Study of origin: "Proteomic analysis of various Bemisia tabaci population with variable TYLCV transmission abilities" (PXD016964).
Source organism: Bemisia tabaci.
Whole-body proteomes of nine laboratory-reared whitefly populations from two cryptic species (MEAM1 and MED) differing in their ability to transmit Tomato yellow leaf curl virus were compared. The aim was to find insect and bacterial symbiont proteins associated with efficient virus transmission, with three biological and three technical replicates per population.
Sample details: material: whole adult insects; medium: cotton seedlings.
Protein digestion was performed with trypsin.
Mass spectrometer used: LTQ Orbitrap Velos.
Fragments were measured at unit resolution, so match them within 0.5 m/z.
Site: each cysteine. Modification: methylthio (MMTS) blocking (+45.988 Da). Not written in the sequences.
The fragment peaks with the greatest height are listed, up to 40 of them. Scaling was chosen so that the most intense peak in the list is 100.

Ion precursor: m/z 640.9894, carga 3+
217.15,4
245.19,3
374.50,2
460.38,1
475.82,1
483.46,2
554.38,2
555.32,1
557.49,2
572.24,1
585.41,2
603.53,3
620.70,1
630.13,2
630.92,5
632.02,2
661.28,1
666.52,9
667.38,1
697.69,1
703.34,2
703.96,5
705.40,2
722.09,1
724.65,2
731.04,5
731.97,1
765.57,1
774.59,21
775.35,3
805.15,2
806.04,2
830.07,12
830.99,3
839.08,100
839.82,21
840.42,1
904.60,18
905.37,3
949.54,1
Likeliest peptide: IMESEAFYHLDSPLIR, 0.99
PTMs: none; Chemical formula: C87H133N21O26S; Calculated monoisotopic mass: 1919.9451 Da; Error: +0.6 ppm; Intensity explained: 72%; Order taken from the database: Y8-R16
Fragment assignments: 217.15 is a2, 245.19 is b2, 557.49 is y9++, 603.53 is y15+++, 630.92 is y10++, 666.52 is y11++, 731.04 is y12++, 774.59 is y13++, 830.07 is y14-H2O++, 839.08 is y14++, 904.60 is y15++